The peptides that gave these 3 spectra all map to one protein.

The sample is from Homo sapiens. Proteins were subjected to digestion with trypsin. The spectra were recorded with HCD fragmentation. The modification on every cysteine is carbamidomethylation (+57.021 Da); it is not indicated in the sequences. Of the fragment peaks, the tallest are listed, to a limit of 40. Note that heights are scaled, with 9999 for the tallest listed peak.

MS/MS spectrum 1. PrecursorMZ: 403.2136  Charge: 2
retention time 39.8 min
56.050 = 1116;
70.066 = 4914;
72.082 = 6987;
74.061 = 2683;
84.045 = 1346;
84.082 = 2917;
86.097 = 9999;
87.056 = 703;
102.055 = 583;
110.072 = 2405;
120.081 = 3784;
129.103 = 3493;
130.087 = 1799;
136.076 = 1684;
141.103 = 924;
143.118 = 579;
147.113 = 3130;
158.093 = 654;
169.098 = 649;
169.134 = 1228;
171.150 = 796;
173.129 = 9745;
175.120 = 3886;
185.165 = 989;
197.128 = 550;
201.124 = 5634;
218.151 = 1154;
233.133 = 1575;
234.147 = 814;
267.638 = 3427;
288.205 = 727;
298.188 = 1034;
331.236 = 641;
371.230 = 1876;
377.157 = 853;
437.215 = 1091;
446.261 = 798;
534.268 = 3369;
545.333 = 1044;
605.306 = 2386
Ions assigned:
70.066: Imm-P
86.097: Imm-L/I
120.081: Imm-F
141.103: internal AP-CO
158.093: y1-NH3
169.098: internal AP
173.129: a2
175.120: y1
201.124: b2
267.638: y4 2+
437.215: y3
534.268: y4
605.306: y5
Putative IDs:
- SLAPFDR (95%)

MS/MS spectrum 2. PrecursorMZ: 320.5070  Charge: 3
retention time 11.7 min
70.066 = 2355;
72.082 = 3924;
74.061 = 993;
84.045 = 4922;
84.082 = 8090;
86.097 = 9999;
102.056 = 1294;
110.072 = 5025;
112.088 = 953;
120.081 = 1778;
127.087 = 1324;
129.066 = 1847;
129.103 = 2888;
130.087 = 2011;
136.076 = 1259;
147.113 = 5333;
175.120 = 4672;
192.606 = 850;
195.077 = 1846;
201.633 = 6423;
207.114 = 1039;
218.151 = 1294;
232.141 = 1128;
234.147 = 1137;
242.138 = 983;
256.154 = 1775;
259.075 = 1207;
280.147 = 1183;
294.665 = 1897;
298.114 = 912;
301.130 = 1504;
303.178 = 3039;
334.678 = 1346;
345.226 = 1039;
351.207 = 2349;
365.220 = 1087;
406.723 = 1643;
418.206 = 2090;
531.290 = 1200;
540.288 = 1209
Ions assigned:
84.082: Imm-K-NH3
86.097: Imm-L/I
110.072: Imm-H
112.088: Imm-R-NH3
136.076: Imm-Y
175.120: y1
303.178: y3
334.678: y6 2+
418.206: y4
531.290: y5
Putative IDs:
- KYHIDGAR (99%)

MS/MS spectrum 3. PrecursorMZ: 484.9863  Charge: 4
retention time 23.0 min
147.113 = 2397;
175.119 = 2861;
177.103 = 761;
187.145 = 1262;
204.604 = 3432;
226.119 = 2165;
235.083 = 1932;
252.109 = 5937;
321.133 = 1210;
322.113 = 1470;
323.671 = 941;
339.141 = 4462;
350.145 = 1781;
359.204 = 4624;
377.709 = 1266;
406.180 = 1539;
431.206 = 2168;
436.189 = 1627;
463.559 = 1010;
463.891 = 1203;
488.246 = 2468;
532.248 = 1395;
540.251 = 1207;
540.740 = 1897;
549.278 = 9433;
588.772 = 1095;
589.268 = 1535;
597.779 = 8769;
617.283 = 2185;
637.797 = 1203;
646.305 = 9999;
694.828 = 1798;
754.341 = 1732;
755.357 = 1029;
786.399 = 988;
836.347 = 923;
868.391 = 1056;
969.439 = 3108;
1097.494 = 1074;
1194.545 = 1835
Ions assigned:
175.119: y1
226.119: internal PQ
235.083: b2-NH3
252.109: b2
321.133: b3-H2O
322.113: b3-NH3
323.671: b6 2+
339.141: b3
359.204: y3
431.206: y11 3+
463.559: y12 3+
463.891: y12 3+ 13C
488.246: y4
532.248: b5-NH3
540.251: y9-H2O 2+
540.740: y9-NH3 2+
549.278: b5
588.772: y10-H2O 2+
589.268: y10-NH3 2+
597.779: y10 2+
617.283: y5
637.797: y11-NH3 2+
646.305: y11 2+
694.828: y12 2+
754.341: y6
868.391: y7
969.439: y8
1097.494: y9
1194.545: y10
Putative IDs:
- NHSPLPPPQTNHEEPSR (99%)

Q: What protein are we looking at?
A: Lymphocyte cytosolic protein 2 (LCP2, Q13094).

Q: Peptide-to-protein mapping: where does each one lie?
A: KYHIDGAR (38-45), NHSPLPPPQTNHEEPSR (205-221), SLAPFDR (246-252).

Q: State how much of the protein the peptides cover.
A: Out of 533 residues, 32; that is 6%.